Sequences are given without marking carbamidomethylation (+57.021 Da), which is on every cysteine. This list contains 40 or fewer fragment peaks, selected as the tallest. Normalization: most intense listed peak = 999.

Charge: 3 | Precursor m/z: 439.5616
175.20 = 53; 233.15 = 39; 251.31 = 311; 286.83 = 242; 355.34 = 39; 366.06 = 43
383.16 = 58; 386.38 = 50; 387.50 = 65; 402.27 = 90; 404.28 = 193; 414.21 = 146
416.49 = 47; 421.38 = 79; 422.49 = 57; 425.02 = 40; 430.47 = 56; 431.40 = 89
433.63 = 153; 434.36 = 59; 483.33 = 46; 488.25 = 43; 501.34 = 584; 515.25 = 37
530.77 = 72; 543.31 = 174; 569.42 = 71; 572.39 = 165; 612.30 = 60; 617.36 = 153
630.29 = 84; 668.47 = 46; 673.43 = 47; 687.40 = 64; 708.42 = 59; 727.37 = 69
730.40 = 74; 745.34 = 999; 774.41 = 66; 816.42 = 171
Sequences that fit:
  RWAESDAPTKR | secure
Modified residues: none; Bonds covered: 7 of 10; Neutral mass: 1315.663 Da; Residues the ladder does not order: R1-A3, T9-K10
Peak identities: {"b6": 745.34, "y4": 501.34, "y4^2": 251.31, "y5^2": 286.83, "y3": 404.28, "b4": 543.31, "b7": 816.42, "y5": 572.39, "p-H2O^3": 433.63, "b3": 414.21, "b5": 630.29, "b6-H2O": 727.37, "y7": 774.41, "y6": 687.40, "b5-H2O": 612.30, "y1": 175.20, "y4-H2O": 483.33, "a4": 515.25}

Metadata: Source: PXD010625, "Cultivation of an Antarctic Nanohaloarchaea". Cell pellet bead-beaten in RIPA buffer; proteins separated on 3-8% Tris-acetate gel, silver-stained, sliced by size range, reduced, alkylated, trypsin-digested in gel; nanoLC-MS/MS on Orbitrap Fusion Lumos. Recorded for this sample: run type: fraction series; organism: Candidatus Nanohaloarchaeum antarcticus with Halorubrum lacusprofundi (enrichment co-culture); material: cells (whole cell protein extract); extract: SDS-PAGE gel slice, in-gel trypsin digest; fraction: gel slice 52-95 kDa. The digesting enzyme was trypsin. MS used: Orbitrap Fusion Lumos. Fragment tolerance: 0.5 m/z.